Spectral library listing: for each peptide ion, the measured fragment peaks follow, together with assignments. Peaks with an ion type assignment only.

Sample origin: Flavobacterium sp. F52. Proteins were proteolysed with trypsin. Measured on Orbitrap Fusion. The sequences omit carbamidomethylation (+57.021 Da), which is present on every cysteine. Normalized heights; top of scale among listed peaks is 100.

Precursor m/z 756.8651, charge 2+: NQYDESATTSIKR
303.217;5 y_2
406.168;21 b_3
408.142;7 internal YDE
504.169;11 b_4-NH3
521.197;21 b_4
604.375;19 y_5
622.245;5 a_5
633.209;13 b_5-NH3
635.815;63 y_11++
650.245;18 b_5
690.843;20 y_12-H2O++
691.329;41 y_12-NH3++
699.845;18 y_12++
705.423;31 y_6
719.254;9 b_6-H2O
747.860;14 p-H2O++
748.354;100 p-NH3++
776.461;28 y_7
863.492;75 y_8
992.536;21 y_9
993.536;21 y_9 M+1
1010.415;7 b_9
1107.557;48 y_10
1270.625;31 y_11
Estimated probability: 0.99

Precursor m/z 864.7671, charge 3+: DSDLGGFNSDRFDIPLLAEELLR
318.093;16 b_3
324.228;5 internal IPL
403.180;7 a_4
431.179;12 b_4
488.202;5 b_5
527.317;100 y_9++
530.328;5 y_4
545.217;4 b_6
583.856;10 y_10++
659.368;9 y_5
692.283;8 b_7
704.791;3 b_13-H2O++
705.283;2 b_13-NH3++
713.796;24 b_13++
730.407;29 y_6
761.830;5 b_14-NH3++
770.337;44 b_14++
792.954;3 y_13++
806.331;3 b_8
818.860;5 b_15++
843.487;25 y_7
850.471;4 y_14++
858.757;11 p-H2O+++
875.409;17 b_16++
931.947;8 b_17++
951.009;6 y_16++
951.515;10 y_16++ M+1
956.572;5 y_8
1024.539;6 y_17++
1031.985;4 b_19++
1053.056;7 y_18++
1053.555;11 y_18++ M+1
1053.630;21 y_9
1081.562;31 y_19++
1539.669;4 b_14
Estimated probability: 0.99

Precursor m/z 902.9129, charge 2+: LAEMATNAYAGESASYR
314.172;17 b_3
412.185;14 y_8-NH3++
445.212;41 b_4
516.245;23 b_5
583.280;27 y_5
589.305;13 a_6
617.292;26 b_6
713.320;25 b_7-H2O
737.325;12 y_14-H2O++
769.348;93 y_7
810.851;39 y_15++
840.383;100 y_8
893.902;39 p-H2O++
894.398;63 p-NH3++
948.422;34 b_9-NH3
965.442;58 b_9
1003.448;41 y_9
1074.483;17 y_10
1093.495;13 b_11
1362.613;16 b_14-H2O
Estimated probability: 0.99

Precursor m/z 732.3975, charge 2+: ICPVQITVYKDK
246.128;5 a_2
274.122;15 b_2
325.185;12 internal PVQ
357.156;3 internal CPV
470.245;8 b_4
485.214;2 internal CPVQ
497.779;3 y_8++
539.318;3 internal PVQIT
547.315;5 y_9++
553.297;15 y_4
586.835;3 y_10-H2O++
587.331;4 y_10-NH3++
595.839;100 y_10++
598.299;6 b_5
638.383;7 internal PVQITV
652.364;6 y_5
666.849;3 y_11-H2O++
675.855;45 y_11++
676.355;51 y_11++ M+1
711.383;5 b_6
753.409;21 y_6
866.492;15 y_7
976.536;6 y_8-H2O
994.549;27 y_8
1093.621;5 y_9
1190.674;57 y_10
Estimated probability: 0.99